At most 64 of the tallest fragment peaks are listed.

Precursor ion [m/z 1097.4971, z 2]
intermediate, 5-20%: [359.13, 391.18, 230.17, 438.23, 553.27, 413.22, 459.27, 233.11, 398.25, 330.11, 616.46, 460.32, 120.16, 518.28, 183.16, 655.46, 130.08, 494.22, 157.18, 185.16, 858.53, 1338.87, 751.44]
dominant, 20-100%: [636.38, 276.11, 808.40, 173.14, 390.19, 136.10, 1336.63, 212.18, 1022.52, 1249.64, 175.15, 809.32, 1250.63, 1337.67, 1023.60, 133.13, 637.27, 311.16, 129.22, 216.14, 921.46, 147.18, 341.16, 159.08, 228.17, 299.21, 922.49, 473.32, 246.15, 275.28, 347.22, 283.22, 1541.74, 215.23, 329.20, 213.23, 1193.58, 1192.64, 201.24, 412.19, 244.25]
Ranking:
  DC(+57.02)NYTGFSGGLTIGDYNLAR (near certain)
Modifications: carbamidomethylation on C2
Elemental formula: C94H140N26O33S
Mass error: -0.0 ppm
Explained intensity: 54%
Cleavages seen: 15 of 19
Neutral mass: 2192.980 Da
Order not shown by the fragments: D1-C2, T5-F7, G10-L11
Annotated peaks: 120.16 is F immonium, 136.10 is Y immonium, 157.18 is y1-H2O+, 175.15 is y1+, 228.17 is y2-H2O+, 246.15 is y2+, 276.11 is b2+, 341.16 is y3-H2O+, 359.13 is y3+, 390.19 is b3+, 391.18 is b3+ M+1, 473.32 is y4+, 553.27 is b4+, 616.46 is y12-H2O++, 636.38 is y5+, 637.27 is y5+ M+1, 751.44 is y6+, 808.40 is y7+, 809.32 is y7+ M+1, 921.46 is y8+, 1022.52 is y9+, 1023.60 is y9+ M+1, 1192.64 is y11+, 1249.64 is y12+, 1250.63 is y12+ M+1, 1336.63 is y13+, 1337.67 is y13+ M+1

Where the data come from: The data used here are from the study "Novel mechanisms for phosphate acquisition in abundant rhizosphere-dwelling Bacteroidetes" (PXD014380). Biological source: Flavobacterium sp. 316. Experimental condition: strain: DSM2064 (UW101); treatment: phosphate deplete; dose: 50 µM KH2PO4; medium: Minimal A medium with glucose. The digestion used trypsin. MS used: Orbitrap Fusion ETD. Low-resolution MS/MS; allow 0.5 m/z on fragment masses.